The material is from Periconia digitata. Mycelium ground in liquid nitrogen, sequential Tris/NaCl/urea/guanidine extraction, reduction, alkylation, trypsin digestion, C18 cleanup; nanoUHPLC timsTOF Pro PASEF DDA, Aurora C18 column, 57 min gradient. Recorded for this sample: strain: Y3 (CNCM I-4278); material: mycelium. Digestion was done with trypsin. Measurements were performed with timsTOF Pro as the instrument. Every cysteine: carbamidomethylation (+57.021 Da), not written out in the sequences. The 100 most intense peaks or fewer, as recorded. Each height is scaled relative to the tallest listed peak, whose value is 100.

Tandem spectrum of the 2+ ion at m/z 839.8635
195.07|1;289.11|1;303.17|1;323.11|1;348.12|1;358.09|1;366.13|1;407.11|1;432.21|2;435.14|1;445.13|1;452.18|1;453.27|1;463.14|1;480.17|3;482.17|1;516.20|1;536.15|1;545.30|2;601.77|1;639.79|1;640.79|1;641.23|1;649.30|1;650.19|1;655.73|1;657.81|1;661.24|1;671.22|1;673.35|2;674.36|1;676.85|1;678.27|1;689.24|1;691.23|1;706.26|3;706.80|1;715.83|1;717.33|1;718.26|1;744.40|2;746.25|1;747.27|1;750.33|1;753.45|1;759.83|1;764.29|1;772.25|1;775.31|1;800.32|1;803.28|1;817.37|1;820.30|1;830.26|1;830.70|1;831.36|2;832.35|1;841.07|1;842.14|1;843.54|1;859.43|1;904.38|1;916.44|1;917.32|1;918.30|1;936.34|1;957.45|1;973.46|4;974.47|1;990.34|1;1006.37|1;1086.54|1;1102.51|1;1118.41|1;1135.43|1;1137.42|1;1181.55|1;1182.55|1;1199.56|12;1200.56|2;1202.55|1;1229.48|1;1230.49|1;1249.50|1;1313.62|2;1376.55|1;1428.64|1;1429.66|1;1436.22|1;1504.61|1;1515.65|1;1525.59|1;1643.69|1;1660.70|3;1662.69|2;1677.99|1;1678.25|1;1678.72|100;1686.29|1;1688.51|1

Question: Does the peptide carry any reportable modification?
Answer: No modification to report.

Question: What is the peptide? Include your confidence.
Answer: YSDNPEGGDAQLEQR
Posterior probability: 99%
Other candidates: none

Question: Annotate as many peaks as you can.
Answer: 1678.72 parent | 1199.56 y11 | 973.46 y9 | 480.17 b4 | 706.26 b6 | 673.35 y5 | 545.30 y4 | 831.36 parent-NH3²⁺ | 744.40 y6 | 1200.56 y11 M+1 | 1313.62 y12 | 432.21 y3 | 916.44 y8 | 1515.65 y14 | 746.25 b7-NH3 | 859.43 y7 | 689.24 b6-NH3 | 803.28 b8-NH3 | 1181.55 y11-H2O | 1376.55 b13 | 1102.51 y10 | 366.13 b3 | 918.30 b9-NH3 | 1006.37 b10 | 303.17 y2 | 348.12 b3-H2O | 463.14 b4-NH3 | 674.36 y5 M+1 | 1504.61 b14 | 1182.55 y11-H2O M+1 | 1230.49 b12-NH3 | 917.32 b9-H2O | 678.27 a6 | 820.30 b8 | 1229.48 b12-H2O | 1428.64 y13

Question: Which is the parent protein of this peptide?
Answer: t-SNARE coiled-coil homology domain-containing protein (PDIGIT_LOCUS1548, A0A9W4U486), residues 112 to 126.

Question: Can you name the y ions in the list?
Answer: y2, y3, y4, y5, y6, y7, y8, y9, y10, y11, y12, y13 and y14.

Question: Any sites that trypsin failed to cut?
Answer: Zero missed sites.